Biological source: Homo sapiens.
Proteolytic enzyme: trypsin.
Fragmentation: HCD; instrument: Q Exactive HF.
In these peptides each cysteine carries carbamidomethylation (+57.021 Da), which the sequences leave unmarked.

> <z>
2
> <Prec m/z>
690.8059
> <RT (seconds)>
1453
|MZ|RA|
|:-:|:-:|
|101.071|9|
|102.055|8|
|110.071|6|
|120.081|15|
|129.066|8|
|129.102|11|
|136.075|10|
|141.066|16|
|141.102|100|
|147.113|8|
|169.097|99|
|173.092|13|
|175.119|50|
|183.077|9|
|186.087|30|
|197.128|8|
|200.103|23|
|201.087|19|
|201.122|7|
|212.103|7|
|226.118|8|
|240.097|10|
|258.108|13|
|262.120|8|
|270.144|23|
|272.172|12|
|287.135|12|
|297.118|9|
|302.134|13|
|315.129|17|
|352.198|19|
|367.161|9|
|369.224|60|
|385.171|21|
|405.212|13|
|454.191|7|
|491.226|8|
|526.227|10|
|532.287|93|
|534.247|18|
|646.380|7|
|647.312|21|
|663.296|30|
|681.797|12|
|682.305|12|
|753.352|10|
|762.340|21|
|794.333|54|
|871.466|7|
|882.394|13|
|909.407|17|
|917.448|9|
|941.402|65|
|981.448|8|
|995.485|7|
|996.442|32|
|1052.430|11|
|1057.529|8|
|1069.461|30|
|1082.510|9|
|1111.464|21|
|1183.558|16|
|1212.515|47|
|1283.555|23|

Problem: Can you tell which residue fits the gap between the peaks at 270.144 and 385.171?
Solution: Between the peaks lies a gap of 115.027, matching aspartate (D), for which the residue mass is 115.027.

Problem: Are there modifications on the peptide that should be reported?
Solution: The answer is no.

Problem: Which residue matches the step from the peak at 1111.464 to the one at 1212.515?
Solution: Spacing 101.051 -> threonine (T), residue mass 101.048.

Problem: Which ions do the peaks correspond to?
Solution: a2 = 141.102 | b2 = 169.097 | y4 = 532.287 | y3 = 369.224 | y1 = 175.119 | y10 = 1212.515 | y8 = 996.442 | y11 = 1283.555 | b3 = 270.144 | b4 = 385.171 | y9 = 1111.464 | y6 = 762.340 | y5 = 647.312 | y3-NH3 = 352.198 | y7 = 909.407 | immonium F = 120.081 | AT internal = 173.092 | precursor-H2O(2+) iso1 = 682.305 | y2 = 272.172 | precursor-H2O(2+) = 681.797 | immonium Y = 136.075 | b4-H2O = 367.161 | b5-H2O = 454.191

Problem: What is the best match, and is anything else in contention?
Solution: PATDSFDDYPPR (0.99)

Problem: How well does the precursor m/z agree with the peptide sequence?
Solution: Expected m/z 690.8070; deviation -1.5 ppm.

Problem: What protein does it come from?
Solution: Eukaryotic translation initiation factor 4B (EIF4B, P23588), residues 203 to 214.

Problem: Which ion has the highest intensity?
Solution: m/z 141.102 is due to a2, that is, the first 2 residues (PA), charge 1+, minus CO.

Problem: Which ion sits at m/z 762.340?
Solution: The ion y6 gives the peak at m/z 762.340; it corresponds to the last 6 residues (DDYPPR), charge 1+.